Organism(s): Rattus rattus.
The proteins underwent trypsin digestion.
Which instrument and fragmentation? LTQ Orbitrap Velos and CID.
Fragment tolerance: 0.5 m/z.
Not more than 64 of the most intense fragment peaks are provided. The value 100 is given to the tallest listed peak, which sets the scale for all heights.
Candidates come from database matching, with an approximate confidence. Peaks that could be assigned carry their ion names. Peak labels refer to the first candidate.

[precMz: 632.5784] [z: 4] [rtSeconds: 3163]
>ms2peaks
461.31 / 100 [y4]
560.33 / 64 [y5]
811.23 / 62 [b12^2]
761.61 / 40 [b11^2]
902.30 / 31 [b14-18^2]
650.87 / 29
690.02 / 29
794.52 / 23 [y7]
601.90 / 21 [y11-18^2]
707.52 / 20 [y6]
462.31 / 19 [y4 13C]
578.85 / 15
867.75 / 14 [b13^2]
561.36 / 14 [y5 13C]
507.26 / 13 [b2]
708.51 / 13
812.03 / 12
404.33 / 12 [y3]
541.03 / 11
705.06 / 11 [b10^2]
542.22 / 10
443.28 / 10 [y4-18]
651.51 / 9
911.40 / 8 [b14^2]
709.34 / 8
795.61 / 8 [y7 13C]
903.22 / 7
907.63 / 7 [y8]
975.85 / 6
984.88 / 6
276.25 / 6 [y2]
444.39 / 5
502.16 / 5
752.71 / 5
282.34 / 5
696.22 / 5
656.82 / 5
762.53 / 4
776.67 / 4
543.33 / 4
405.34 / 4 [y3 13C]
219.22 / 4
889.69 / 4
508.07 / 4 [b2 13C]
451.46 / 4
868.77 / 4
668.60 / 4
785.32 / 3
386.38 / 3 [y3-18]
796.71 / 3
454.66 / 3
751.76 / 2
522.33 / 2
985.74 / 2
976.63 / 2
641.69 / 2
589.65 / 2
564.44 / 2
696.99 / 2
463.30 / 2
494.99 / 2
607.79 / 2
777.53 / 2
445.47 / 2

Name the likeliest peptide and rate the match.
[+304.2054]-SDPSRETDDTLVLSFVGQTR, probability 99%